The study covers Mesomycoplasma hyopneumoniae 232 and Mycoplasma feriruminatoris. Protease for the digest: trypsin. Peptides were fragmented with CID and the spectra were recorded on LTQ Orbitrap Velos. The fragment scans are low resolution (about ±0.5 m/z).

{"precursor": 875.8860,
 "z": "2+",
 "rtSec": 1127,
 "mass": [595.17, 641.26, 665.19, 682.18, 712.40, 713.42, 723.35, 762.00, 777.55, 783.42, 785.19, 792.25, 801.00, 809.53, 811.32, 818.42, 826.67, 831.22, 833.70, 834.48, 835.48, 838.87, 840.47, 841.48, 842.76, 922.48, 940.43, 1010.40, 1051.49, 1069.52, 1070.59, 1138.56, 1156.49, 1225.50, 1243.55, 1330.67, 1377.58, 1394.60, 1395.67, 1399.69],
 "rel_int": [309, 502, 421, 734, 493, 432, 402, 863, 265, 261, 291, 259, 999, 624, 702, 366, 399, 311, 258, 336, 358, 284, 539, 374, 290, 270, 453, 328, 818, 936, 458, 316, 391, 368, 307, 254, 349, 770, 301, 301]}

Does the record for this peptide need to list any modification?
No, none to report.

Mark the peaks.
mz,ion
595.17,y6
682.18,y7
723.35,b7-H2O
762.00,y15 2+
811.32,y8
922.48,b9-H2O
940.43,b9
1010.40,y10
1051.49,b10-H2O
1069.52,b10
1070.59,b10 isotope
1138.56,b11-H2O
1156.49,b11
1243.55,b12
1330.67,b13
1394.60,y14
1395.67,y14 isotope

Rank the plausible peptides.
{"EVKPESAQAESSSSNSN": "firm"}